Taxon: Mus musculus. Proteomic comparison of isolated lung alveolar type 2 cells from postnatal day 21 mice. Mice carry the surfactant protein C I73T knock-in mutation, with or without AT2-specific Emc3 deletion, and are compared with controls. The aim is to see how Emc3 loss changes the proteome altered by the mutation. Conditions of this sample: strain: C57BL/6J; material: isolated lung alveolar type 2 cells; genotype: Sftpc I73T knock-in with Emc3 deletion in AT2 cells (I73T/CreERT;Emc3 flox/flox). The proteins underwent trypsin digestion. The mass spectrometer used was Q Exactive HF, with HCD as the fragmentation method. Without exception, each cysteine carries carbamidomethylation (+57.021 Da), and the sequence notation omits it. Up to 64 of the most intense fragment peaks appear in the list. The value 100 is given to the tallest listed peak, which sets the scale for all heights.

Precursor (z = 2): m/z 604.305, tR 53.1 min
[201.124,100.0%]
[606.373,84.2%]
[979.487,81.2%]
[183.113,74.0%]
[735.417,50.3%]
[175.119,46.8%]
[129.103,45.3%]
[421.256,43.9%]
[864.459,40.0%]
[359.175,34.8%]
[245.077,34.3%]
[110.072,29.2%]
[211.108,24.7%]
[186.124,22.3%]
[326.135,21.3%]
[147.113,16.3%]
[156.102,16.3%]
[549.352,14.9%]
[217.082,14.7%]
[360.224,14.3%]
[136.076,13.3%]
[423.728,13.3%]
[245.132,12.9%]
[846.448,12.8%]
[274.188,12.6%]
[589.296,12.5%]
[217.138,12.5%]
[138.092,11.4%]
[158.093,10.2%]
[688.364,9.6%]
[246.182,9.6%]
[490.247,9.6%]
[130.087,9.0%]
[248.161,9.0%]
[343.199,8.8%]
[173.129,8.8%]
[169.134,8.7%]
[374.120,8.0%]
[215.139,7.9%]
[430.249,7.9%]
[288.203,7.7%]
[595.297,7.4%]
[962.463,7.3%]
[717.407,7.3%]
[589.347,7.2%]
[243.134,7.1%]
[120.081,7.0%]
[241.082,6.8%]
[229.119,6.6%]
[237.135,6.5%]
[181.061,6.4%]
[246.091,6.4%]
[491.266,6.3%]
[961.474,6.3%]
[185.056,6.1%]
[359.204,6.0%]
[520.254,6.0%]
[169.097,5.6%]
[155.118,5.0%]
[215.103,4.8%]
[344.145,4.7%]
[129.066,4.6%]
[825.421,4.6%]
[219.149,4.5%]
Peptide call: EVDEEGKFVR - almost certain
Modified residues: none | Molecular formula: C52H82N14O19 | Theoretical neutral mass: 1206.5881 Da | Explained intensity: 61% | Bonds covered: 8 of 9 | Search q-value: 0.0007 | Source protein: Prelamin-A/C (Lmna, P48678) | Location: 444-453 | Protein's organism: Mus musculus | Measured neutral mass: 1206.595 Da | Peptide ends: one end was not made by the enzyme
Fragment ions: y1+ 175.12, y2+ 274.19, y3+ 421.26, y4+ 549.35, y5+ 606.37, y6+ 735.42, y7+ 864.46, y8+ 979.49, y8++ 490.25, b2+ 229.12, b3+ 344.15, y1-NH3+ 158.09, y5-NH3+ 589.35, y6-H2O+ 717.41, y6-H2O++ 359.20, y7-H2O+ 846.45, y7-H2O++ 423.73, y8-H2O+ 961.47, y8-NH3+ 962.46, b2-H2O+ 211.11, b3-H2O+ 326.14, a2+ 201.12, precursor-H2O++ 595.30, internal GK 186.12, internal VD 215.10, internal DE-CO 217.08, internal DE 245.08, internal DEE 374.12, immonium F 120.08